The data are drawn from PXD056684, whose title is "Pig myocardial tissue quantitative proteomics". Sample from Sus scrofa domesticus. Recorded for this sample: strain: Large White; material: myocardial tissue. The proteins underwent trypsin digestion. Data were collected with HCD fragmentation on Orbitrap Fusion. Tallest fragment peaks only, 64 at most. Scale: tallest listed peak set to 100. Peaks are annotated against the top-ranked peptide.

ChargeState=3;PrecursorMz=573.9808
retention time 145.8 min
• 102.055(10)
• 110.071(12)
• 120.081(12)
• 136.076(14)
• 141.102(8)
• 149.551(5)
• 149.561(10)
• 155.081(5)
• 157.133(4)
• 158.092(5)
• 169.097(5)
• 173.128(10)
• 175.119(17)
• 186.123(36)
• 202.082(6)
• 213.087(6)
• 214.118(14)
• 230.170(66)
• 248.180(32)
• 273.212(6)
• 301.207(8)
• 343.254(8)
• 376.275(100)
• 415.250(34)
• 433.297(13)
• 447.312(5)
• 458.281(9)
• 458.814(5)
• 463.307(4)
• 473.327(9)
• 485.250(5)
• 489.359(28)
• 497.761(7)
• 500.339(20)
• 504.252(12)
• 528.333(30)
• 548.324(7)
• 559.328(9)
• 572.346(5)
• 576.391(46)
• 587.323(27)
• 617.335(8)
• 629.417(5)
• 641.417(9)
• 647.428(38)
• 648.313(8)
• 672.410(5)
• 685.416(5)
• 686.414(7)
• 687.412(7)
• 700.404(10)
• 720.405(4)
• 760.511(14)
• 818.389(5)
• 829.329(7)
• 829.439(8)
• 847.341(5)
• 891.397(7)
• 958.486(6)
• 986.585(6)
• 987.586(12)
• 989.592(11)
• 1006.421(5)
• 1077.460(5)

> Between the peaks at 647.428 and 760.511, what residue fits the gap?
A residue mass of 113.084, that of leucine or isoleucine (L/I), matches the observed gap of 113.083.

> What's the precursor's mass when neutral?
1718.921 Da, calculated as (m/z − 1.00728) × 3.

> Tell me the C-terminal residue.
It is lysine (K).

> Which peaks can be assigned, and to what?
102.055 is Imm-E, 186.123 is a2, 214.118 is b2, 230.170 is intact tag, 376.275 is y1, 489.359 is y2, 576.391 is y3, 629.417 is y4-H2O, 647.428 is y4, 760.511 is y5, 829.329 is b8-H2O, 847.341 is b8

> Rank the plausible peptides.
NVNSDTESILASLK(+229.16) - near certain

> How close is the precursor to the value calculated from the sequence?
The calculated m/z is 573.9824, so the error is -2.8 ppm.